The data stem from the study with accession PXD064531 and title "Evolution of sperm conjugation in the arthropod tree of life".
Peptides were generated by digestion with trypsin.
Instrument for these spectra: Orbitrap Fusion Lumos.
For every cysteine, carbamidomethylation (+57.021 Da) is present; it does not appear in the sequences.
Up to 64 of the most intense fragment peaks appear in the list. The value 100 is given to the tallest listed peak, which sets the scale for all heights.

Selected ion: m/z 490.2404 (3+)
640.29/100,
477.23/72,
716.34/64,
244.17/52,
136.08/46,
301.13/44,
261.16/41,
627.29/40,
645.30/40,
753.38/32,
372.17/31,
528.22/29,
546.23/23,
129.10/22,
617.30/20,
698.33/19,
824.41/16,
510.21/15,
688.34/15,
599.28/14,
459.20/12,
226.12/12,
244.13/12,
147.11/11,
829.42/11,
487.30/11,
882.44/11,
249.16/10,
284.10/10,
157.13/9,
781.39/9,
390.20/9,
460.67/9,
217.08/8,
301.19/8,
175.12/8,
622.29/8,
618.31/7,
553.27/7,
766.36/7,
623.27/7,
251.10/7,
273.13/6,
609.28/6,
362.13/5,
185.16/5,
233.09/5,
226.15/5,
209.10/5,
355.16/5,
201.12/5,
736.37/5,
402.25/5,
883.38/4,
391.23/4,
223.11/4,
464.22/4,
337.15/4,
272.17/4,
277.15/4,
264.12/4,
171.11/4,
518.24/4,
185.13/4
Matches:
  YHASSVALYSENK (0.99)
Modifications: none
Elemental formula: C65H97N17O22
Calculated mass: 1467.6994 Da
Precursor mass error: -0.0 ppm
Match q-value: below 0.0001
Protein: CHK kinase-like domain-containing protein (g.11591, A0A1B6FYP0)
Order not shown by the fragments: Y1-H2, A3-S5
Ions assigned:
640.29/100 y5,
477.23/72 y4,
716.34/64 b7,
244.17/52 unassigned,
136.08/46 imm Y,
301.13/44 b2,
261.16/41 y2,
627.29/40 b6-H2O,
645.30/40 b6,
753.38/32 y6,
372.17/31 unassigned,
528.22/29 b5-H2O,
546.23/23 b5,
129.10/22 y1-H2O,
617.30/20 a6,
698.33/19 b7-H2O,
824.41/16 y7,
510.21/15 unassigned,
688.34/15 a7,
599.28/14 unassigned,
459.20/12 unassigned,
226.12/12 unassigned,
244.13/12 y2-NH3,
147.11/11 y1,
829.42/11 b8,
487.30/11 unassigned,
882.44/11 unassigned,
249.16/10 internal LY-CO,
284.10/10 unassigned,
157.13/9 internal AL-CO,
781.39/9 unassigned,
390.20/9 y3,
460.67/9 unassigned,
217.08/8 internal SE,
301.19/8 unassigned,
175.12/8 unassigned,
622.29/8 y5-H2O,
618.31/7 unassigned,
553.27/7 unassigned,
766.36/7 unassigned,
623.27/7 unassigned,
251.10/7 internal YS,
273.13/6 a2,
609.28/6 unassigned,
362.13/5 unassigned,
185.16/5 unassigned,
233.09/5 internal YS-H2O,
226.15/5 unassigned,
209.10/5 internal HA,
355.16/5 unassigned,
201.12/5 unassigned,
736.37/5 unassigned,
402.25/5 unassigned,
883.38/4 unassigned,
391.23/4 unassigned,
223.11/4 internal YS-CO,
464.22/4 unassigned,
337.15/4 unassigned,
272.17/4 unassigned,
277.15/4 internal LY,
264.12/4 unassigned,
171.11/4 internal VA,
518.24/4 a5,
185.13/4 internal AL